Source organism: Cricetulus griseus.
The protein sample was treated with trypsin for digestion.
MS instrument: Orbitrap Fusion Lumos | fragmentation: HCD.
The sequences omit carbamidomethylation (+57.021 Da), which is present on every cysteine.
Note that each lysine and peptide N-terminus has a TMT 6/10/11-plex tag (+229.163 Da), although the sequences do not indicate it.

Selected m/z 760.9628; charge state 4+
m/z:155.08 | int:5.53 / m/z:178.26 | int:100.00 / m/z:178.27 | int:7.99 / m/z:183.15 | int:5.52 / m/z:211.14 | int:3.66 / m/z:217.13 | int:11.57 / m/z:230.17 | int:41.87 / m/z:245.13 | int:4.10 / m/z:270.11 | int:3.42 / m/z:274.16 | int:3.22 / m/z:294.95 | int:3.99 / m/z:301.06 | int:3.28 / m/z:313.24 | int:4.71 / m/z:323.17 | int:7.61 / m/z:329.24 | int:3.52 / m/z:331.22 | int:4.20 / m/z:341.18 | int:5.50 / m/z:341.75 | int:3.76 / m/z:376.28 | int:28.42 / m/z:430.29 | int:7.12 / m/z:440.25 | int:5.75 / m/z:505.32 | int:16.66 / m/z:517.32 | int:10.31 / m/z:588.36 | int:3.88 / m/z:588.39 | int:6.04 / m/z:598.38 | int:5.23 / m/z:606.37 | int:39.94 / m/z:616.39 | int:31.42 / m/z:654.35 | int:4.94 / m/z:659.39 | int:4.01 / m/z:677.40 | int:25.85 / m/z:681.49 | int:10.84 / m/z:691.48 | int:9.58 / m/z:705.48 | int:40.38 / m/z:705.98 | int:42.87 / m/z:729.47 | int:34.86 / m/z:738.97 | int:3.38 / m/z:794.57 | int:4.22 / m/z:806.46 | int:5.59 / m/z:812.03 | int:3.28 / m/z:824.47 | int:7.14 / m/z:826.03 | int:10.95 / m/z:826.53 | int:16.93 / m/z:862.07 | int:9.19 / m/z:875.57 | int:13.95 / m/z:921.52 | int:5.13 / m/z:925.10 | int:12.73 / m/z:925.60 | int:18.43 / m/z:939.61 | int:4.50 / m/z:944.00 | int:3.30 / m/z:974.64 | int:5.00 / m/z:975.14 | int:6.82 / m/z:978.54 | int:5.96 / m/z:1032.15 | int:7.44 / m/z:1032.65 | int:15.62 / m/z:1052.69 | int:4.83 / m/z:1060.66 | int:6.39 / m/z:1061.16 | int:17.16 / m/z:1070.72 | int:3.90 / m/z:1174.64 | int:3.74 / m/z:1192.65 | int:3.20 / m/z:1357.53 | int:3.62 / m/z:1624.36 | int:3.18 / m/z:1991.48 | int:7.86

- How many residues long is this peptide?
  23 residues in total.

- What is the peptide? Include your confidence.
  TVSVLPILKPGSVVVDGPFATEK
Reliability: firm

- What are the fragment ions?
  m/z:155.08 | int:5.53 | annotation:int PG / m/z:178.26 | int:100.00 | annotation:n/a / m/z:178.27 | int:7.99 | annotation:n/a / m/z:183.15 | int:5.52 | annotation:int LP-28 / m/z:211.14 | int:3.66 | annotation:int LP / m/z:217.13 | int:11.57 | annotation:int PF-28 / m/z:230.17 | int:41.87 | annotation:tag ion / m/z:245.13 | int:4.10 | annotation:int PF / m/z:270.11 | int:3.42 | annotation:int DGP / m/z:274.16 | int:3.22 | annotation:n/a / m/z:294.95 | int:3.99 | annotation:n/a / m/z:301.06 | int:3.28 | annotation:n/a / m/z:313.24 | int:4.71 | annotation:n/a / m/z:323.17 | int:7.61 | annotation:n/a / m/z:329.24 | int:3.52 | annotation:n/a / m/z:331.22 | int:4.20 | annotation:b1 / m/z:341.18 | int:5.50 | annotation:int PGSV / m/z:341.75 | int:3.76 | annotation:n/a / m/z:376.28 | int:28.42 | annotation:y1 / m/z:430.29 | int:7.12 | annotation:b2 / m/z:440.25 | int:5.75 | annotation:int PGSVV / m/z:505.32 | int:16.66 | annotation:y2 / m/z:517.32 | int:10.31 | annotation:b3 / m/z:588.36 | int:3.88 | annotation:y3-18 / m/z:588.39 | int:6.04 | annotation:a4 / m/z:598.38 | int:5.23 | annotation:b4-18 / m/z:606.37 | int:39.94 | annotation:y3 / m/z:616.39 | int:31.42 | annotation:b4 / m/z:654.35 | int:4.94 | annotation:n/a / m/z:659.39 | int:4.01 | annotation:y4-18 / m/z:677.40 | int:25.85 | annotation:y4 / m/z:681.49 | int:10.84 | annotation:int PILK / m/z:691.48 | int:9.58 | annotation:n/a / m/z:705.48 | int:40.38 | annotation:b9^2 / m/z:705.98 | int:42.87 | annotation:b9^2+i / m/z:729.47 | int:34.86 | annotation:b5 / m/z:738.97 | int:3.38 | annotation:n/a / m/z:794.57 | int:4.22 | annotation:n/a / m/z:806.46 | int:5.59 | annotation:y5-18 / m/z:812.03 | int:3.28 | annotation:n/a / m/z:824.47 | int:7.14 | annotation:y5 / m/z:826.03 | int:10.95 | annotation:b12^2 / m/z:826.53 | int:16.93 | annotation:b12^2+i / m/z:862.07 | int:9.19 | annotation:n/a / m/z:875.57 | int:13.95 | annotation:b13^2 / m/z:921.52 | int:5.13 | annotation:y6 / m/z:925.10 | int:12.73 | annotation:b14^2 / m/z:925.60 | int:18.43 | annotation:b14^2+i / m/z:939.61 | int:4.50 | annotation:b7 / m/z:944.00 | int:3.30 | annotation:n/a / m/z:974.64 | int:5.00 | annotation:b15^2 / m/z:975.14 | int:6.82 | annotation:b15^2+i / m/z:978.54 | int:5.96 | annotation:y7 / m/z:1032.15 | int:7.44 | annotation:b16^2 / m/z:1032.65 | int:15.62 | annotation:b16^2+i / m/z:1052.69 | int:4.83 | annotation:b8 / m/z:1060.66 | int:6.39 | annotation:b17^2 / m/z:1061.16 | int:17.16 | annotation:n/a / m/z:1070.72 | int:3.90 | annotation:n/a / m/z:1174.64 | int:3.74 | annotation:n/a / m/z:1192.65 | int:3.20 | annotation:y9 / m/z:1357.53 | int:3.62 | annotation:n/a / m/z:1624.36 | int:3.18 | annotation:n/a / m/z:1991.48 | int:7.86 | annotation:n/a

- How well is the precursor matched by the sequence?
  The error is +0.9 ppm, given a calculated m/z of 760.9621.

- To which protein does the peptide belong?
  NHL repeat-containing protein 2 (Nhlrc2, A0A8C2QI68), residues 564 to 586 (other genes whose proteins hold it: 1).

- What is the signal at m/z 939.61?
  m/z 939.61 represents b7, namely the first 7 residues (TVSVLPI), charge 1+.